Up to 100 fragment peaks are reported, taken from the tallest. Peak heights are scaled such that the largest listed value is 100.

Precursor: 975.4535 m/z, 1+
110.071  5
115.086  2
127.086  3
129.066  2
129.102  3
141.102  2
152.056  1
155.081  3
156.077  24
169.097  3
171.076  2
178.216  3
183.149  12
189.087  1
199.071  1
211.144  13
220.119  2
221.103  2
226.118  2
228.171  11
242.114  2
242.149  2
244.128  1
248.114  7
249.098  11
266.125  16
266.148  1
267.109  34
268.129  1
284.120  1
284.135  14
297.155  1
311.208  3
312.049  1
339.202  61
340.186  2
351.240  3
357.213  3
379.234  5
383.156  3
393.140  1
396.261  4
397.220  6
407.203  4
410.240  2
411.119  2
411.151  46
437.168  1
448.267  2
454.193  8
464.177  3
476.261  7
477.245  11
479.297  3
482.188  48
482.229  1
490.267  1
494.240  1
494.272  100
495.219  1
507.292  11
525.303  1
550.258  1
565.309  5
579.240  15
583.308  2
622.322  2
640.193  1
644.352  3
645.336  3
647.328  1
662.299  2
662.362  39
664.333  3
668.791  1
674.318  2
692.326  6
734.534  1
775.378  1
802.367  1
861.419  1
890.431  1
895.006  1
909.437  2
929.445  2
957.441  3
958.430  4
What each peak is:
  110.071 immonium H
  141.102 int PA-28
  156.077 y1
  169.097 int PA
  171.076 a2
  183.149 int PL-28
  199.071 b2
  211.144 int PL
  242.149 int LQ
  266.125 y2-18
  266.148 int PAP
  284.135 y2
  339.202 int PLQ
  379.234 int PAPL
  383.156 a4
  393.140 b4-18
  397.220 y3
  410.240 int APLQ
  411.151 b4
  454.193 a5
  464.177 b5-18
  476.261 y4-18
  477.245 y4-17
  482.188 b5
  494.272 y4
  507.292 int PAPLQ
  565.309 y5
  579.240 b6
  645.336 y6-17
  662.362 y6
  664.333 a7
  674.318 b7-18
  692.326 b7
  802.367 b8-18
  957.441 precursor-18
  958.430 precursor-17
Match: [Gln->pyro-Glu]-QSDPAPLQH
ID confidence: 0.99
Mass error: +0.5 ppm
Intensity explained: 77%
Bonds covered: 7 of 8
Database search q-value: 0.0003
Protein: Transketolase (TKT, P29401)
Location: 189-197
Precursor neutral mass: 974.446 Da
Order not shown by the fragments: Q1-S2

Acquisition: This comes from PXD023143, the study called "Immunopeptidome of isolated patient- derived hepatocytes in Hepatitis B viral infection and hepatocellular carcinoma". Sampled organism(s): Homo sapiens. Recorded for this sample: extract: HLA-I bound peptides (immunoprecipitation). The experiment did not involve protease digestion of the sample. Spectra from Orbitrap Fusion Lumos, fragmentation method HCD.